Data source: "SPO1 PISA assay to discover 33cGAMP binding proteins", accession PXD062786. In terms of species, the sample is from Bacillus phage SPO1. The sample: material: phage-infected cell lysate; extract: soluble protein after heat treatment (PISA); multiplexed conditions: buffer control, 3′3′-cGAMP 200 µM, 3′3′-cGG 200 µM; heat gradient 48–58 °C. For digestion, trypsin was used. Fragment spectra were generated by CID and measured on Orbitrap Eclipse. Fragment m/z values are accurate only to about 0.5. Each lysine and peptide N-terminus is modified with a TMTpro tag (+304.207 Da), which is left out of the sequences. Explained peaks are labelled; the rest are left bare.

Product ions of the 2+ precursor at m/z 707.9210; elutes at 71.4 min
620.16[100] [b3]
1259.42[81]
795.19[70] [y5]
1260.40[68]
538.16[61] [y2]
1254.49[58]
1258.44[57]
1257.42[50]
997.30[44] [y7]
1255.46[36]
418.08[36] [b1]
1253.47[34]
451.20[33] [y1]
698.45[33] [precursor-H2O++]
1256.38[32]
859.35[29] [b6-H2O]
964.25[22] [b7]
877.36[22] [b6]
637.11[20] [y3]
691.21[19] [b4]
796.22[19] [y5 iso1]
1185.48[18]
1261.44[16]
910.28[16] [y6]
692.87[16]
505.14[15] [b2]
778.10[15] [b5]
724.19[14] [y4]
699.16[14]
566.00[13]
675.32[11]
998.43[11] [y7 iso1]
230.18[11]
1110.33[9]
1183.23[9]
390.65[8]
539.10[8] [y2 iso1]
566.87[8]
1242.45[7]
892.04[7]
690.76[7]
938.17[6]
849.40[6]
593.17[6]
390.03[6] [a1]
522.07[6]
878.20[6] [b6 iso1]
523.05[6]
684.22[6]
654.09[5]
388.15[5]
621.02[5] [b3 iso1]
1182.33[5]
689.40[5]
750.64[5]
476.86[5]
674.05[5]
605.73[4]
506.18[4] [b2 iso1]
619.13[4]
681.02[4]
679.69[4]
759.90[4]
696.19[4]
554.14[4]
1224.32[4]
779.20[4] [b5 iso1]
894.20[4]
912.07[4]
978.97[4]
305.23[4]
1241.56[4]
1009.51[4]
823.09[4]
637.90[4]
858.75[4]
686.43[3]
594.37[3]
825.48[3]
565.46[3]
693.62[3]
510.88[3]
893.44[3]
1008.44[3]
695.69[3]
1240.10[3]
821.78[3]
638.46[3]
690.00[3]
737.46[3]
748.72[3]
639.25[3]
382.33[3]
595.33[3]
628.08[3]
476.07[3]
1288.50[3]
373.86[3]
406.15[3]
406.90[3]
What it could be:
- LSDASVSK (almost certain, 99%)
Mods: only the fixed ones; Mass error: -3.5 ppm; Cleavages seen: 7 of 7; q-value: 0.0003; Neutral mass: 1413.827 Da